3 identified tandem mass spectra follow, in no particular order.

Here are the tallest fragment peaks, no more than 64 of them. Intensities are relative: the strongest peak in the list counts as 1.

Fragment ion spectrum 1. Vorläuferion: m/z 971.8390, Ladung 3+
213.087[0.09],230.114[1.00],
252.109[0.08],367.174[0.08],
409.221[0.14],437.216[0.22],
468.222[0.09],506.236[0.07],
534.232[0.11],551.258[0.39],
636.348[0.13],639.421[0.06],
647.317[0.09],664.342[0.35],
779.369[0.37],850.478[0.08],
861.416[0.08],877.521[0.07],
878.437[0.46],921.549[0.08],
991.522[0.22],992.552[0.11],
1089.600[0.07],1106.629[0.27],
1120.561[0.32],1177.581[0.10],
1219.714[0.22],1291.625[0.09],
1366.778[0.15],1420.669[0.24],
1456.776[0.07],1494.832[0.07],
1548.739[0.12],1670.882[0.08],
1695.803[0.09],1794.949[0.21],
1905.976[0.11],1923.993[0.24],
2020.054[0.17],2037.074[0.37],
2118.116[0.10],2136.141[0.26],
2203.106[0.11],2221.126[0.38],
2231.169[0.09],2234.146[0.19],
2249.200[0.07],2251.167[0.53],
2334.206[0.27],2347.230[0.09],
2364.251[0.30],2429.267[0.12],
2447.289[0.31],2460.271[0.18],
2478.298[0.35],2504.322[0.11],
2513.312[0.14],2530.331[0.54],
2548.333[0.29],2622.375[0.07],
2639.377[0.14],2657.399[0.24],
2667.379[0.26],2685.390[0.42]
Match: LGEHNINVLEGNEQFIDAANIIKHPK (90%)
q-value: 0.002; Measured neutral mass: 2912.495 Da
Interpreted peaks: 551.258 (b5) | 2037.074 (y18) | 664.342 (b6) | 1106.629 (y10) | 2136.141 (y19) | 1923.993 (y17) | 1219.714 (y11) | 437.216 (b4) | 1794.949 (y16) | 2460.271 (y22-17) | 2020.054 (y18-17) | 1366.778 (y12) | 409.221 (a4) | 636.348 (a6) | 1905.976 (y17-18) | 534.232 (b5-17) | 2118.116 (y19-18) | 647.317 (b6-17) | 1089.600 (y10-17) | 1494.832 (y13)

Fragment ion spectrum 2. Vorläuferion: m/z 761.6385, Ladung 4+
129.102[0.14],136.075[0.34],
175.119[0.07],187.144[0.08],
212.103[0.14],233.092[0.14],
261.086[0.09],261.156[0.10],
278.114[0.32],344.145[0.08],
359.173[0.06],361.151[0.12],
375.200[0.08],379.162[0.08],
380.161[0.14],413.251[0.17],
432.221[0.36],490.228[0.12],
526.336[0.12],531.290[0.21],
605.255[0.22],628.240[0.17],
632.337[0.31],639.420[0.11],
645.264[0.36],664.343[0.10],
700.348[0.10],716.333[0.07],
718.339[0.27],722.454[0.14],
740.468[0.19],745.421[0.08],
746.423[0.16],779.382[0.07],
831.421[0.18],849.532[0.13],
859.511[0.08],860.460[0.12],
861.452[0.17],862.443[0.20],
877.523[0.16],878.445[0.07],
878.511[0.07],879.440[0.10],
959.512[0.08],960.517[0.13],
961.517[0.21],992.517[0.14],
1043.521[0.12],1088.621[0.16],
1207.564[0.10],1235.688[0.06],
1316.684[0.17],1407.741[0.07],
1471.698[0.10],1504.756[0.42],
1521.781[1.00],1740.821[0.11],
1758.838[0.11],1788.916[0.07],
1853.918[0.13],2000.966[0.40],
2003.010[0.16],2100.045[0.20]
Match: LIDHLHNC(+57.02)PSFHLSSIEVLILDEADR (90%)
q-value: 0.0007; Measured neutral mass: 3042.525 Da
Interpreted peaks: 2000.966 (b17) | 718.339 (y6) | 605.255 (y5) | 2100.045 (b18) | 831.421 (y7) | 1853.918 (b16-18) | 490.228 (y4) | 1758.838 (b15) | 1740.821 (b15-18) | 1471.698 (b12) | 175.119 (y1)

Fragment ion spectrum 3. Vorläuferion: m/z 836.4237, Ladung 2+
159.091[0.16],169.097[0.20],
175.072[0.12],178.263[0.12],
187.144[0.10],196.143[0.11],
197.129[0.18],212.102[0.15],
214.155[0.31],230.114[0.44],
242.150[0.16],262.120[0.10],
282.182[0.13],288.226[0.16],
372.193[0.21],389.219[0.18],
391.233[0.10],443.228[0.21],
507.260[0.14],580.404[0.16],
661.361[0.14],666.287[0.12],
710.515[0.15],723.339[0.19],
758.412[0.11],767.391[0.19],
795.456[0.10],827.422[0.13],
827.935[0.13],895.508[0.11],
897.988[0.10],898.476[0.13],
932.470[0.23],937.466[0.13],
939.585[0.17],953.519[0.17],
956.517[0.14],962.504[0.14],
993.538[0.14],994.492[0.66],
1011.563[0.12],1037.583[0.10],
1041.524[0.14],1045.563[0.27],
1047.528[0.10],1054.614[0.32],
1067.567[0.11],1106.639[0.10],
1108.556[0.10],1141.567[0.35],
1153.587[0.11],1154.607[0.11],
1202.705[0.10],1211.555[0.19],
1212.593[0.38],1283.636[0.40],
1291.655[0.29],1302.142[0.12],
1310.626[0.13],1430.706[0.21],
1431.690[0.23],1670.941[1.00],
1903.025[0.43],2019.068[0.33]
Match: QLFAAFGTLTDC(+57.02)SLK (99%)
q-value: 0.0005; Measured neutral mass: 1670.833 Da
Interpreted peaks: 994.492 (y9) | 1283.636 (y12) | 1212.593 (y11) | 1141.567 (y10) | 214.155 (a2) | 443.228 (b4-17) | 1430.706 (y13) | 372.193 (b3-17) | 723.339 (y6) | 389.219 (b3) | 242.150 (b2) | 507.260 (y4) | 827.422 (precursor-18^2) | 937.466 (y8)

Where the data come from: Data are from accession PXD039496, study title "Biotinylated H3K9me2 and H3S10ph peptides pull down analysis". Sampled organism(s): Mus musculus. The enzyme used for digestion was trypsin. MS used: Orbitrap Fusion Lumos. The software merged each recognised isotope cluster into one peak at charge 1.